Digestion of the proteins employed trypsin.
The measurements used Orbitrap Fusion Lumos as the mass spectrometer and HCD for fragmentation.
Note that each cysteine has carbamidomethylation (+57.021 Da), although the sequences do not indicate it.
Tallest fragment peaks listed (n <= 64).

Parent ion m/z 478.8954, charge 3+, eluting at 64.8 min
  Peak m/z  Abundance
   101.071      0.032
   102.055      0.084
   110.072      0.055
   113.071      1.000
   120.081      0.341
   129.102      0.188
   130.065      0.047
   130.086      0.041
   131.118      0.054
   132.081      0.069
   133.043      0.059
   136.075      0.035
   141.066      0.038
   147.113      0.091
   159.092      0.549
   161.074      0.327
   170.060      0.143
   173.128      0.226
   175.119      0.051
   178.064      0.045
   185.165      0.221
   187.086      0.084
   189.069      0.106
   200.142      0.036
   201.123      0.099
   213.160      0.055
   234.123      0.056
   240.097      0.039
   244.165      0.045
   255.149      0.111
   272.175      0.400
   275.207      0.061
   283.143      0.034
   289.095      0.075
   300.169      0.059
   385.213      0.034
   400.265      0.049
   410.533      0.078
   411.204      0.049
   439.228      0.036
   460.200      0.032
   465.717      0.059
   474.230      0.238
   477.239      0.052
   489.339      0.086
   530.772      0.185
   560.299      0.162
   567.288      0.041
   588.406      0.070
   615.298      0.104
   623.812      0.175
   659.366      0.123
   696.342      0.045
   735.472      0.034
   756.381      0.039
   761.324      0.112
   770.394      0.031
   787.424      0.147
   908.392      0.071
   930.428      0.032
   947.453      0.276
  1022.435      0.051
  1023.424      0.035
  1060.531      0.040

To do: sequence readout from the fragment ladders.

The uncharged mass of the precursor at m/z 478.8954 (3+) is 1433.664 Da.

Starting from water plus a proton (19.018), the y series reads from the C-terminus:
y1 147.113: +128.095 = K
y2 244.165: +97.052 = P
y3 400.265: +156.100 = R
y4 560.299: +160.034 = C(+57.02)
y5 659.366: +99.067 = V
y6 787.424: +128.058 = Q
y7 947.453: +160.029 = C(+57.02)
y8 1060.531: +113.078 = L/I
From the final y ion to the whole peptide (MH+): 374.14 = a stretch that the mass alone does not identify

Result: <gap 374.14>LCQVCRPK, incomplete where a mass is shown. L stands for leucine or isoleucine, which have the same mass.

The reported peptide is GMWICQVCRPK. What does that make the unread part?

374.14 Da is GMW, whose residues add up to 374.141.
The peptide's calculated mass is 1433.673 Da.

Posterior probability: 0.99
Identified fragments:
* 159.092 = Imm-W
* 161.074 = a2+
* 947.453 = y7+
* 474.230 = y7++
* 129.102 = y1-H2O+
* 530.772 = y8++
* 623.812 = y9++
* 560.299 = y4+
* 787.424 = y6+
* 659.366 = y5+
* 189.069 = b2+
* 615.298 = y9-NH3++
* 147.113 = y1+
* 133.043 = Imm-C(cam)
* 465.717 = y7-NH3++
* 400.265 = y3+
* 244.165 = y2+
* 130.086 = y1-NH3+
* 1060.531 = y8+
* 930.428 = y7-NH3+
* 460.200 = internal WIC
* 101.071 = Imm-Q
* 770.394 = y6-NH3+